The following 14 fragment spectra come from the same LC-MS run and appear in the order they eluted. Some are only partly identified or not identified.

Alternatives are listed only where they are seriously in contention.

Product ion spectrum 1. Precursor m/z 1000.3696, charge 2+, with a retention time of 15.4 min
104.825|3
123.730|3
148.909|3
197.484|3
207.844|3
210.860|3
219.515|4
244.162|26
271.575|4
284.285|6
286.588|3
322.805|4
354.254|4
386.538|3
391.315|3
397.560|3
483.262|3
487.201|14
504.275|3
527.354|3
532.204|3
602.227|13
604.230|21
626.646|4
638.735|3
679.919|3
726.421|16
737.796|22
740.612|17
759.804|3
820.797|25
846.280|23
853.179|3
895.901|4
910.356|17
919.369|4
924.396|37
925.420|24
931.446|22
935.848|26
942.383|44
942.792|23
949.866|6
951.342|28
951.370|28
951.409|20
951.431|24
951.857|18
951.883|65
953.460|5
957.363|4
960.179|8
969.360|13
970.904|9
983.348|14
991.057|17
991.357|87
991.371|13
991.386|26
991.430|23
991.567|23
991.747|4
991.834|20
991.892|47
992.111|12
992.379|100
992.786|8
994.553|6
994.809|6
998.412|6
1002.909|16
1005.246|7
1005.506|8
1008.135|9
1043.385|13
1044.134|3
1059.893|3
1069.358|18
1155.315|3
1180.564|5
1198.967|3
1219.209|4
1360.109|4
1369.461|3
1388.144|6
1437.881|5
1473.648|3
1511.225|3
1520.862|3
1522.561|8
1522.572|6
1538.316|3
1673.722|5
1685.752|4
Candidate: EHPDPGS[+79.9663]KDPEEDY[+79.9663]PK
Match confidence: 90%
Alternative assignments: nothing close
Calculated mass: 1998.7285 Da
Cleavages seen: 5 of 15
From protein: Set1/Ash2 histone methyltransferase complex subunit ASH2 (ASH2L, Q9UBL3)
Residues: 238-253
Order taken from the database: H2-D9, P10-E12, P15-K16
Peaks accounted for: 244.162 (y2 +PK), 487.201 (y3 +Y[+79.9663]), 602.227 (y4 +D), 957.363 (y7 +PEE), 935.848 (y15++), 1043.385 (b9), 910.356 (b8-H2O), 951.370 (prec-H3PO4++), 991.371 (prec-H2O++)

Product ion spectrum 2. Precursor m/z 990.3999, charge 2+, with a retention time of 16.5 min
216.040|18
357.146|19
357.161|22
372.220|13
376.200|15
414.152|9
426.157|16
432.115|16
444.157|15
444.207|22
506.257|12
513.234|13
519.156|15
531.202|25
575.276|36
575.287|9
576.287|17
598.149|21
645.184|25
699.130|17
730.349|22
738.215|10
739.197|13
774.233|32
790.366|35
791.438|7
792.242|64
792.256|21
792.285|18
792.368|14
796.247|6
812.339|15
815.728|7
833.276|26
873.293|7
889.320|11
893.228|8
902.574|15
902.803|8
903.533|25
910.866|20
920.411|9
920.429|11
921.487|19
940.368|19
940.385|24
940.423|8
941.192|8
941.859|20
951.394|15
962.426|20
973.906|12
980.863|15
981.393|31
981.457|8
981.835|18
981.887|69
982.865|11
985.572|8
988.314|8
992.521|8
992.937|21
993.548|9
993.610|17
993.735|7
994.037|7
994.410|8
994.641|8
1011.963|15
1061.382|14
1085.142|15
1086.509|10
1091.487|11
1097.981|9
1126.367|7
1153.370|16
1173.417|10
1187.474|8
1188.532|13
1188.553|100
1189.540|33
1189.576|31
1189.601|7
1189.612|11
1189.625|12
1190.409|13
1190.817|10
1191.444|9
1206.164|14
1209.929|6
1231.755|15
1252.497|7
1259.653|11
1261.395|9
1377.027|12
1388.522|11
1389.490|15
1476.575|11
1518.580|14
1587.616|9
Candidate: ASSESSY[+79.9663]PTAESQAEAER
Match confidence: 85%
Alternative assignments: nothing close
Calculated mass: 1978.7793 Da
Cleavages seen: 6 of 17
From protein: mRNA export factor GLE1 (GLE1, Q53GS7)
Residues: 296-313
Order taken from the database: A1-Y7, T9-A10, S12-Q13, E15-R18
Peaks accounted for: 575.276 (y5), 790.366 (y7 +SQ), 1091.487 (y10 +TAE), 1188.553 (y11 +P), 792.242 (b7), 1061.382 (b10 +PTA), 1190.409 (b11 +E), 1476.575 (b14 +SQA), 357.146 (b4-H2O), 531.202 (b6-H2O), 774.233 (b7-H2O), 1587.616 (b15-H2O), 981.393 (prec-H2O++), 981.887 (prec-NH3++), 216.040 (imm Y(ph))

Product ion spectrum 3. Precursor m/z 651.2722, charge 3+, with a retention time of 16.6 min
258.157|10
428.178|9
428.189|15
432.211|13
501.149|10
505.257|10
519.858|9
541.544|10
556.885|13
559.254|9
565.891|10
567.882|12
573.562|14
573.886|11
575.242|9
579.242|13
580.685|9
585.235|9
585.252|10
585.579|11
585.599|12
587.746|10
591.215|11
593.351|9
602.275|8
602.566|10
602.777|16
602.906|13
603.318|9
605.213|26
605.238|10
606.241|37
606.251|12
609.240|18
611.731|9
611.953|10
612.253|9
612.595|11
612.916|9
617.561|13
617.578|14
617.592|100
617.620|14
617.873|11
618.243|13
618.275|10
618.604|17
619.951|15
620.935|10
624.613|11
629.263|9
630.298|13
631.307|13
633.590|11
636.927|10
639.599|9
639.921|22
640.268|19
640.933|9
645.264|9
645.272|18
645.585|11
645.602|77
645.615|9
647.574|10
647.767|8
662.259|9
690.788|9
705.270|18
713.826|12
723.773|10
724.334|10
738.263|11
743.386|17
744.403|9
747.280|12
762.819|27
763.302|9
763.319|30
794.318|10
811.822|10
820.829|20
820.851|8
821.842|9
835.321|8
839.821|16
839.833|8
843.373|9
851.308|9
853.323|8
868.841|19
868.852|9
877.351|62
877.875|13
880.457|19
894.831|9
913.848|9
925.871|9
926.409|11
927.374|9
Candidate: TPNDGSY[+79.9663]EQHISHMQK
Match confidence: 98%
Alternative assignments: nothing close
Calculated mass: 1950.7931 Da
Cleavages seen: 8 of 15
From protein: C2 domain-containing protein 5 (C2CD5, Q86YS7)
Residues: 601-616
Order taken from the database: N3-D4, G5-S6, Y7-Q9, H13-K16
Peaks accounted for: 630.298 (y5), 743.386 (y6 +I), 880.457 (y7 +H), 690.788 (y10++ +Y[+79.9663]EQ), 762.819 (y12++ +GS), 877.351 (y14++ +ND), 585.235 (y14+++), 925.871 (y15++ +P), 617.592 (y15+++), 428.178 (b4), 605.213 (b10++), 705.270 (b12++ +IS), 432.211 (y7-NH3++), 811.822 (y13-NH3++), 868.841 (y14-NH3++), 894.831 (b15-NH3++), 618.604 (prec-H3PO4+++), 645.272 (prec-H2O+++), 645.602 (prec-NH3+++), 763.319 (y12++ iso1)

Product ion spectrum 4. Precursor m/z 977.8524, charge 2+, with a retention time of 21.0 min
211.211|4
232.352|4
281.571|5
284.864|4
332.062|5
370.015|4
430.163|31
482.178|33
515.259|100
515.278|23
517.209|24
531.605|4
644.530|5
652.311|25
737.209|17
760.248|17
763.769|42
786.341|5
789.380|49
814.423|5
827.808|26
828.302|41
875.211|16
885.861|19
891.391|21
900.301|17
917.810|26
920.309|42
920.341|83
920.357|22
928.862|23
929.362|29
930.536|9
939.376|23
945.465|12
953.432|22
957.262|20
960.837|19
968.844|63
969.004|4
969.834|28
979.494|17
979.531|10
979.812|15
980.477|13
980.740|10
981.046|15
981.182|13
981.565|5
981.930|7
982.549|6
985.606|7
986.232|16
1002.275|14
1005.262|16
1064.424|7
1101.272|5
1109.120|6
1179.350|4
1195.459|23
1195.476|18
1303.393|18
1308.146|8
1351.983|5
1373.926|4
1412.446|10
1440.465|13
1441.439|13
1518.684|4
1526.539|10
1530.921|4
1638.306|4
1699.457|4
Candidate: DWQSY[+79.9663]Y[+79.9663]YHHPQDR
Match confidence: 55%
Alternative assignments: DWQSY[+79.9663]YY[+79.9663]HHPQDR (prob. 45%)
From protein: Heterogeneous nuclear ribonucleoprotein U-like protein 2 (HNRNPUL2, Q1KMD3)
Residues: 721-733
Peaks accounted for (first sequence): 515.259 (y4), 652.311 (y5 +H), 789.380 (y6 +H), 1195.476 (y8 +Y[+79.9663]Y), 920.341 (y12++), 517.209 (b4), 760.248 (b5 +Y[+79.9663]), 1303.393 (b8 +Y[+79.9663]YH), 1440.465 (b9 +H), 986.232 (b6-NH3), 928.862 (prec-H3PO4++), 968.844 (prec-H2O++), 929.362 (prec-H3PO4++ iso1)

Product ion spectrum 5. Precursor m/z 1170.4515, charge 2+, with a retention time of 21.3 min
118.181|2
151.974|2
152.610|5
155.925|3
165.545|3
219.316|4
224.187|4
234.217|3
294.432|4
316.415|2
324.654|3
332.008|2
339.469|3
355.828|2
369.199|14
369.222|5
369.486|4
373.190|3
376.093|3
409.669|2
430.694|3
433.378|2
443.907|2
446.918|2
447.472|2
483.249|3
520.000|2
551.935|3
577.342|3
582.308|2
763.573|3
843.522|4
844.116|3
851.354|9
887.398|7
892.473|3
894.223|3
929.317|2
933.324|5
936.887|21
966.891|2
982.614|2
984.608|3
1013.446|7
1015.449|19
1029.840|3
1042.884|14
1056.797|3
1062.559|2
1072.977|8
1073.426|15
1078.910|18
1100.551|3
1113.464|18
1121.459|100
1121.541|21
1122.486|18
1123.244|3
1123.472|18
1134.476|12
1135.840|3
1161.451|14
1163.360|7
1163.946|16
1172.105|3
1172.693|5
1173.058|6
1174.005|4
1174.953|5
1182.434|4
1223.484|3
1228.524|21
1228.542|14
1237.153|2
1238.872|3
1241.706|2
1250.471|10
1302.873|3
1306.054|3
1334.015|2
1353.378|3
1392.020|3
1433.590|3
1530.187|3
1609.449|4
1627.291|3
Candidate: [+42.0106]-AAADGGGPGGAS[+79.9663]VGT[+79.9663]EEDGGGVGHR
Match confidence: 60%
Alternative assignments: nothing close
Peaks accounted for: 369.199 (y3 +GHR), 582.308 (y6 +GGV), 1250.471 (y12), 1042.884 (y22++), 1121.459 (prec-H3PO4++), 1161.451 (prec-H2O++)

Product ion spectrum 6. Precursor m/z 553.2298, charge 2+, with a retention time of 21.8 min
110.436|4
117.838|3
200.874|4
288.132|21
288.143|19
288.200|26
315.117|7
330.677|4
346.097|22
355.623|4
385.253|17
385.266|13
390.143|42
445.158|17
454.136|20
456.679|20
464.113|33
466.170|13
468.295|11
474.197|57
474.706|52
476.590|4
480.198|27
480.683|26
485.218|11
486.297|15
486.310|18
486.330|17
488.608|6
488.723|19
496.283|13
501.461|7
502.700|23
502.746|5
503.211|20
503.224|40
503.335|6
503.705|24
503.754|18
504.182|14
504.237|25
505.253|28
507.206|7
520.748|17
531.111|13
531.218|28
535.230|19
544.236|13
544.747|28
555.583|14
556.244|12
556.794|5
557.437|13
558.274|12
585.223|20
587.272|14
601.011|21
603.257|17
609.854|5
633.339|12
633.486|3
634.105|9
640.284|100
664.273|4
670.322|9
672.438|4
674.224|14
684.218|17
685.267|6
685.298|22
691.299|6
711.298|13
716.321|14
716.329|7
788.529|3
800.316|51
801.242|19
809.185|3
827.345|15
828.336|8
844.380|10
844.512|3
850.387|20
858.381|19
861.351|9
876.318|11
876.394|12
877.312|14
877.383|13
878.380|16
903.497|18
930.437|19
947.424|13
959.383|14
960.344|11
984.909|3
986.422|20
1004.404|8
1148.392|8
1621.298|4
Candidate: TGFC[+57.0215]HLY[+79.9663]K
Match confidence: 99%
Alternative assignments: nothing close
Calculated mass: 1104.4464 Da
Cleavages seen: 6 of 7
From protein: Dipeptidyl peptidase 9 (DPP9, Q86TI2)
Residues: 449-456
Order taken from the database: Y7-K8
Peaks accounted for: 390.143 (y2 +Y[+79.9663]K), 503.224 (y3 +L), 640.284 (y4 +H), 800.316 (y5 +C[+57.0215]), 474.197 (y6++ +F), 1004.404 (y7 +G), 502.700 (y7++), 466.170 (b4), 716.321 (b6 +HL), 485.218 (y3-H2O), 288.132 (b3-H2O), 585.223 (b5-H2O), 504.237 (prec-H3PO4++), 544.236 (prec-H2O++)

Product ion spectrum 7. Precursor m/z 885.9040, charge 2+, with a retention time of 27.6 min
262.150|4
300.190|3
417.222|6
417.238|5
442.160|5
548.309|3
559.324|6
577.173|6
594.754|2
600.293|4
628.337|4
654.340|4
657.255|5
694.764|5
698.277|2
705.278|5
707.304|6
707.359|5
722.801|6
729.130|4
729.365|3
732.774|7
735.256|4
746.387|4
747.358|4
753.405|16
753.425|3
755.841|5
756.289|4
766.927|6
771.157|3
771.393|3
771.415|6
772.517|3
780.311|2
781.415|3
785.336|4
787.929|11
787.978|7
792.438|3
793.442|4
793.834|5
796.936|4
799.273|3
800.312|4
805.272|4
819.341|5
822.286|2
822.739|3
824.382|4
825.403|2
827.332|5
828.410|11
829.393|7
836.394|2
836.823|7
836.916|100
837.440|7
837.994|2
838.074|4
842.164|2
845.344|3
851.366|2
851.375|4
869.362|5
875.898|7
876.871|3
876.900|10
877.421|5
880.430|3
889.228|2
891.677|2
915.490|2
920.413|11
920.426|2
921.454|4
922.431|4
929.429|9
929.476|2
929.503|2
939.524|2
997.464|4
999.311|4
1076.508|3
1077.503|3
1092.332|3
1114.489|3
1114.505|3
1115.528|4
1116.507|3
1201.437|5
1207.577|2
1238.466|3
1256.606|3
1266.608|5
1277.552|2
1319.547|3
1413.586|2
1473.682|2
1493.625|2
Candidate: YPRPAS[+79.9663]VPPS[+79.9663]PSLSR
Match confidence: 95%
Alternative assignments: nothing close
Calculated mass: 1769.7903 Da
Cleavages seen: 5 of 14
From protein: Glycogen [starch] synthase, muscle (GYS1, P13807)
Residues: 636-650
Order taken from the database: Y1-P2, P4-V7, P8-S10, P11-L13, S14-R15
Peaks accounted for: 262.150 (y2 +SR), 559.324 (y5 +PSL), 920.426 (y8 +PPS[+79.9663]), 755.841 (y13++), 417.222 (b3 +YPR), 851.375 (b7), 628.337 (y6-H3PO4), 1256.606 (y12-H3PO4), 654.340 (b6-H3PO4), 753.405 (b7-H3PO4), 1114.505 (b10-H3PO4), 836.916 (prec-H3PO4++), 876.900 (prec-H2O++)

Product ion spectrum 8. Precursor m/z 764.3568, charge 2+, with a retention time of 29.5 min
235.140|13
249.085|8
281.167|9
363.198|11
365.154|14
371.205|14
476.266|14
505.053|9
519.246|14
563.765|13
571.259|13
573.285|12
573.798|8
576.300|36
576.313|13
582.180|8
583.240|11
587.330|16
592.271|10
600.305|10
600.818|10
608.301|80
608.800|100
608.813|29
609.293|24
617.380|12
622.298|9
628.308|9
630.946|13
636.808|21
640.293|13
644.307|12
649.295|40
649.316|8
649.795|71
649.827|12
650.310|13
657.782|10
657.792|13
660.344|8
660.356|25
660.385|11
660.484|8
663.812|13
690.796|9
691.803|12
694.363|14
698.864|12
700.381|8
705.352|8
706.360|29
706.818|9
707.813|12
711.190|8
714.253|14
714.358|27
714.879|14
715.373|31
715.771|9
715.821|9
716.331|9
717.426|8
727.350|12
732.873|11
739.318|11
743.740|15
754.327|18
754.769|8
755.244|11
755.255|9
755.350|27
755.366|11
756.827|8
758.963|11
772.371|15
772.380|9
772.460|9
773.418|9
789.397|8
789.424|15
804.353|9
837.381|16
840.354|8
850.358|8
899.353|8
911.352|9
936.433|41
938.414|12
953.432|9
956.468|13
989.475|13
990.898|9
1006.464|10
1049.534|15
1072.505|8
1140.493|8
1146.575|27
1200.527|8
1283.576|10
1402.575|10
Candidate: ITS[+79.9663]PLM[+15.9949]EPSSIEK
Match confidence: 98%
Alternative assignments: nothing close
Calculated mass: 1526.6939 Da
Cleavages seen: 7 of 12
From protein: Proteasome subunit alpha type-5 (PSMA5, P28066)
Residues: 54-66
Order taken from the database: T2-S3, P8-S9, S10-K13
Peaks accounted for: 476.266 (y4), 660.356 (y6 +PS), 789.397 (y7 +E), 936.433 (y8 +M[+15.9949]), 1049.534 (y9 +L), 1146.575 (y10 +P), 573.798 (y10++), 707.813 (y12++ +TS[+79.9663]), 592.271 (b5), 739.318 (b6 +M[+15.9949]), 772.371 (y7-NH3), 608.301 (y11-H3PO4++), 804.353 (b7-CH4SO), 850.358 (b7-H2O), 715.373 (prec-H3PO4++), 755.350 (prec-H2O++), 608.800 (y11-H3PO4++ iso1)

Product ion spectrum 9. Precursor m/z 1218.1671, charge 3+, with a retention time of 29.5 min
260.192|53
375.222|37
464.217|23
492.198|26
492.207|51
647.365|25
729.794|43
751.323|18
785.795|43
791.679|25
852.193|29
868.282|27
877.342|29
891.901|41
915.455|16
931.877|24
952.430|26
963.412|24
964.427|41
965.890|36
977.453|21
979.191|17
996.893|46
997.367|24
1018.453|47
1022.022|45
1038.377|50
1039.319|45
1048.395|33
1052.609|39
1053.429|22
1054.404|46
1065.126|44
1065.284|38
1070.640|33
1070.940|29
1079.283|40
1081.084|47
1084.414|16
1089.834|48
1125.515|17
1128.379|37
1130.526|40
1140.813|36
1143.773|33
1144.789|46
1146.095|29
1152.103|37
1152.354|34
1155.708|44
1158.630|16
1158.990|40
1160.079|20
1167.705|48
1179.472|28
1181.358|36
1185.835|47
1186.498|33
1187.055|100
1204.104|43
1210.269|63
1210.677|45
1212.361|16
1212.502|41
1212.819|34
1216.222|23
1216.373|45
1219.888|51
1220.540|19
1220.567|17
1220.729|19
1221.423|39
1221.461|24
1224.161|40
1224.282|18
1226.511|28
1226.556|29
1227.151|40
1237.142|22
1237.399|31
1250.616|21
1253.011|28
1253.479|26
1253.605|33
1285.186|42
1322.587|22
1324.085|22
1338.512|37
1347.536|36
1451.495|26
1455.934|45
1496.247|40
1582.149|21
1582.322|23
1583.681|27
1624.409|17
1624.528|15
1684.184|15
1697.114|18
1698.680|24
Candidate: SFEQPSSEASVEDSNQADVKS[+79.9663]DEETDDGVDDLK
Match confidence: 20%
Alternative assignments: SFEQPSSEAS[+79.9663]VEDSNQADVKSDEETDDGVDDLK (prob. 15%); SFEQPSS[+79.9663]EASVEDSNQADVKSDEETDDGVDDLK (prob. 5%); SFEQPS[+79.9663]SEASVEDSNQADVKSDEETDDGVDDLK (prob. 5%)
Peaks accounted for (first sequence): 260.192 (y2 +LK), 375.222 (y3 +D), 977.453 (y9), 965.890 (y17++), 492.207 (b4), 963.412 (b9), 1338.512 (b24++), 1582.149 (b29++), 1179.472 (y21-NH3++), 1212.502 (prec-NH3+++)

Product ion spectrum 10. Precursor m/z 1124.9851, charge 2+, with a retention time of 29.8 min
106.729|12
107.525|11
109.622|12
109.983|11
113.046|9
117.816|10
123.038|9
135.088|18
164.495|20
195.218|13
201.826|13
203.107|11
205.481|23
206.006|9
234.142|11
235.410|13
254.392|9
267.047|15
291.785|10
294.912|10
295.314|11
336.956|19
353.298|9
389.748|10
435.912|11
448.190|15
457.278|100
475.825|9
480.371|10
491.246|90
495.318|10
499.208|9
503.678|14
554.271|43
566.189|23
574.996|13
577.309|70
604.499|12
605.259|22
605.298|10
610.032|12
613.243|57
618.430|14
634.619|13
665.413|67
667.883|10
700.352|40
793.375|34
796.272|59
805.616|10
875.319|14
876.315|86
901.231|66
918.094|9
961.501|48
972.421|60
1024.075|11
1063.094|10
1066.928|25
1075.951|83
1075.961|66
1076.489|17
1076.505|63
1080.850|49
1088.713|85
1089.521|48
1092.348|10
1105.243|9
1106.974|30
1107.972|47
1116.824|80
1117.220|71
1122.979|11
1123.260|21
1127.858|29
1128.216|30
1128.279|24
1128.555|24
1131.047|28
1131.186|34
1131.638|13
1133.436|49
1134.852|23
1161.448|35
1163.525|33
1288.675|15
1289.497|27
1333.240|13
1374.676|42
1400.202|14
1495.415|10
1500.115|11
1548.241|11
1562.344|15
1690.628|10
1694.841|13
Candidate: Y[+79.9663]GQHPPDAVDEPQMLTNEK
Match confidence: 60%
Alternative assignments: nothing close
Peaks accounted for: 491.246 (y4), 1089.521 (y9), 1374.676 (y12 +AVD), 566.189 (b4), 875.319 (b7 +PPD), 1289.497 (b11)

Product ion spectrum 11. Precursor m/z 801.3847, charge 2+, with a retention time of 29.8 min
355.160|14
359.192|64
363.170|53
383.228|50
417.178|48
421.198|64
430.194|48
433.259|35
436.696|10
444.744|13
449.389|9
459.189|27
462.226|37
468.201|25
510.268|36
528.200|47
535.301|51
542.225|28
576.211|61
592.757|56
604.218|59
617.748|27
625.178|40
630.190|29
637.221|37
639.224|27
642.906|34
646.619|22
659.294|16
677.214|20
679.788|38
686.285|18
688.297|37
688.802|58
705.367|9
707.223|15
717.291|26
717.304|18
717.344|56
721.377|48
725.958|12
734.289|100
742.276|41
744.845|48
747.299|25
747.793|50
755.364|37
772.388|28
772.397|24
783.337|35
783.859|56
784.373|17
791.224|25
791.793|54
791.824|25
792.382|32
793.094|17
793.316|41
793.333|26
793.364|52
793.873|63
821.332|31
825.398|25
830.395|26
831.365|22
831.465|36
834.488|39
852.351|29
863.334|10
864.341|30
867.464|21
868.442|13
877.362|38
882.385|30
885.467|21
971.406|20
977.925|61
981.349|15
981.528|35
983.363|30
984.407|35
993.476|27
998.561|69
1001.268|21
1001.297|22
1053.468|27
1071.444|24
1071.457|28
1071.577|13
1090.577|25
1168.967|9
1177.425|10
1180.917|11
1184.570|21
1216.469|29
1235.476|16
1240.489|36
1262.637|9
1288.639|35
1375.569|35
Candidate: IISSNQELIY[+79.9663]EGR
Match confidence: 90%
Alternative assignments: nothing close
Calculated mass: 1600.7498 Da
Cleavages seen: 5 of 12
From protein: Serine/threonine-protein kinase TBK1 (TBK1, Q9UHD2)
Residues: 345-357
Order taken from the database: S3-E7, Y10-R13
Peaks accounted for: 604.218 (y4), 717.291 (y5 +I), 830.395 (y6 +L), 1375.569 (y11), 688.297 (y11++), 744.845 (y12++ +I), 772.388 (b7), 885.467 (b8 +L), 998.561 (b9 +I), 592.757 (y9-NH3++), 679.788 (y11-NH3++), 383.228 (b4-H2O), 755.364 (b7-NH3), 867.464 (b8-H2O), 868.442 (b8-NH3), 981.528 (b9-NH3), 792.382 (prec-H2O++), 688.802 (y11++ iso1)

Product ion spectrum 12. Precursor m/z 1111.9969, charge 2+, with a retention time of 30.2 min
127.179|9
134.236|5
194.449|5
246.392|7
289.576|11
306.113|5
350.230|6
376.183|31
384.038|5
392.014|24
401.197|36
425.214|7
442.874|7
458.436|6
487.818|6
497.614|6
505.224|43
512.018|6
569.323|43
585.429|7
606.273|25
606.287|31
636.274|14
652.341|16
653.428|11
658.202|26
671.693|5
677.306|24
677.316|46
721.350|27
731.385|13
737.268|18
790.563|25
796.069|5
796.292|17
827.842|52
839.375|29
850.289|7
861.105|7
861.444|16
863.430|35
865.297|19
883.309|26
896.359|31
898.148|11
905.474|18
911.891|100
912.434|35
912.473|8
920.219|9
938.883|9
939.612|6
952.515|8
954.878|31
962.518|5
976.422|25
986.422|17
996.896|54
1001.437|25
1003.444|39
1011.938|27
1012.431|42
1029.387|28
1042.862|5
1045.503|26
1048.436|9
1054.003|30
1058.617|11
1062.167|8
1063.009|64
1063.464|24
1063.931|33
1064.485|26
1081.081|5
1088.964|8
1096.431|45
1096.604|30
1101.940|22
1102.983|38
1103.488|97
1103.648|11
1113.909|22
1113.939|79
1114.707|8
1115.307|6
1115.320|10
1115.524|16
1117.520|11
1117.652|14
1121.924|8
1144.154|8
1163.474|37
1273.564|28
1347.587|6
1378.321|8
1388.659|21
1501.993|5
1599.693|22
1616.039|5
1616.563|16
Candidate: SLAEPATS[+79.9663]PGGNAEALATEGGDK
Match confidence: 75%
Alternative assignments: SLAEPAT[+79.9663]SPGGNAEALATEGGDK (prob. 25%)
From protein: Zinc finger and BTB domain-containing protein 17 (ZBTB17, Q13105)
Residues: 113-135
Peaks accounted for (first sequence): 376.183 (y4), 505.224 (y5 +E), 606.273 (y6 +T), 677.306 (y7 +A), 861.444 (y9 +AL), 827.842 (y17++), 911.891 (y19++ +PA), 976.422 (y20++ +E), 1011.938 (y21++ +A), 401.197 (b4), 1048.436 (b11), 652.341 (b7-H2O), 1064.485 (b12-H3PO4), 1599.693 (b17-H2O), 1063.009 (prec-H3PO4++), 1102.983 (prec-H2O++), 1103.488 (prec-NH3++), 1012.431 (y21++ iso1)

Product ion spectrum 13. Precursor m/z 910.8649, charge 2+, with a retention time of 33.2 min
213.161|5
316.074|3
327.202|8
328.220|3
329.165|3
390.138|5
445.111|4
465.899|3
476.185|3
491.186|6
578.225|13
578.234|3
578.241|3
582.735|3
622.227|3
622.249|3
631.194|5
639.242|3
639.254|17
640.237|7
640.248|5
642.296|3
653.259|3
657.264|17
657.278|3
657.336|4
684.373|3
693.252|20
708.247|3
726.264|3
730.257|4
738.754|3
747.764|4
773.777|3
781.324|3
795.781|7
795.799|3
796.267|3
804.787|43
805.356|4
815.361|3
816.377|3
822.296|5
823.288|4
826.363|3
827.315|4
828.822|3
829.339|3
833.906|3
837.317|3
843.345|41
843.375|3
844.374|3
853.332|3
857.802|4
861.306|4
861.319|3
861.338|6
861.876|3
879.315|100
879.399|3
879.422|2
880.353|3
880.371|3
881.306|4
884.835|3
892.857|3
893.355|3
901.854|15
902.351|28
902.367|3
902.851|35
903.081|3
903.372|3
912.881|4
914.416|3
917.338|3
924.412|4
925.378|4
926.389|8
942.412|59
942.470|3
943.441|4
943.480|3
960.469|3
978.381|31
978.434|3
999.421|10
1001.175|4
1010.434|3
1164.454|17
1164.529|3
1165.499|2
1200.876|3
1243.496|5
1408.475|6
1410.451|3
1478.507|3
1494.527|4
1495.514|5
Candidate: VLNSY[+79.9663]WVGEDSTY[+79.9663]K
Match confidence: 99%
Alternative assignments: nothing close
Calculated mass: 1819.7107 Da
Cleavages seen: 11 of 13
From protein: Large ribosomal subunit protein eL15 (RPL15, P61313)
Residues: 115-128
Order taken from the database: S4-Y5, Y13-K14
Peaks accounted for: 390.138 (y2 +Y[+79.9663]K), 491.186 (y3 +T), 578.225 (y4 +S), 693.252 (y5 +D), 822.296 (y6 +E), 879.315 (y7 +G), 978.381 (y8 +V), 1164.454 (y9 +W), 582.735 (y9++), 1494.527 (y11 +SY[+79.9663]), 747.764 (y11++), 804.787 (y12++ +N), 861.319 (y13++ +L), 213.161 (b2 +VL), 327.202 (b3 +N), 657.264 (b5 +SY[+79.9663]), 843.345 (b6 +W), 942.412 (b7 +V), 999.421 (b8 +G), 1243.496 (b10 +ED), 861.306 (y7-H2O), 738.754 (y11-H2O++), 795.781 (y12-H2O++), 796.267 (y12-NH3++), 639.254 (b5-H2O), 640.237 (b5-NH3), 924.412 (b7-H2O), 925.378 (b7-NH3), 914.416 (a7), 861.876 (prec-H3PO4++), 901.854 (prec-H2O++), 902.351 (prec-NH3++), 445.111 (int NSY[+79.9663]), 631.194 (int NSY[+79.9663]W), 902.851 (prec-NH3++ iso1)

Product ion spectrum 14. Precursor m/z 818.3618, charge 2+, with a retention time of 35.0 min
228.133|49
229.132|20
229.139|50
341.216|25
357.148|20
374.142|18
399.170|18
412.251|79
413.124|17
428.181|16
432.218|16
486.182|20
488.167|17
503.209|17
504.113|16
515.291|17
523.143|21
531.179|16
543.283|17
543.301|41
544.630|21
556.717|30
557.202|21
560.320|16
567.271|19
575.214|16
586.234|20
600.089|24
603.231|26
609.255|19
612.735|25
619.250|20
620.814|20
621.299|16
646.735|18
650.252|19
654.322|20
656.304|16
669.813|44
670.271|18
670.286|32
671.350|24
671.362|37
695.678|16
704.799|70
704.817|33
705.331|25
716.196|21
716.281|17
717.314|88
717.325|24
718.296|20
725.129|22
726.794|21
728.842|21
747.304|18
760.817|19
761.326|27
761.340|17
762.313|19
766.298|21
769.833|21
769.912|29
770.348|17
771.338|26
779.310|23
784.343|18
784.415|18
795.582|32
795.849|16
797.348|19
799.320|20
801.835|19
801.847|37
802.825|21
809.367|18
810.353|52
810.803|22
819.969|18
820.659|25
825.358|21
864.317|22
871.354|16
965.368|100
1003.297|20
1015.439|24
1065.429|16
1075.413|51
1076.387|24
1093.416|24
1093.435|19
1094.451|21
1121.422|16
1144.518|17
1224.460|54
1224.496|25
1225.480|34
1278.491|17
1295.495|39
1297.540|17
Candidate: VQLAMQTY[+79.9663]EMVDK
Match confidence: 99%
Alternative assignments: nothing close
Calculated mass: 1634.7085 Da
Cleavages seen: 7 of 12
Order taken from the database: V1-Q2, E9-K13
Peaks accounted for: 621.299 (y5), 864.317 (y6 +Y[+79.9663]), 965.368 (y7 +T), 1093.435 (y8 +Q), 1224.460 (y9 +M), 612.735 (y9++), 1295.495 (y10 +A), 704.799 (y11++ +L), 228.133 (b2 +VQ), 341.216 (b3 +L), 412.251 (b4 +A), 543.301 (b5 +M), 671.350 (b6 +Q), 1015.439 (b8 +TY[+79.9663]), 1075.413 (y8-H2O), 1076.387 (y8-NH3), 1278.491 (y10-NH3), 654.322 (b6-NH3), 809.367 (prec-H2O++)

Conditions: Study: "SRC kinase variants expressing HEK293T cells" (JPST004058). Sampled organism(s): Homo sapiens. Experimental condition: strain: HEK293T; material: cell lysate; extract: TiO2 phosphopeptide enrichment. Protease: trypsin.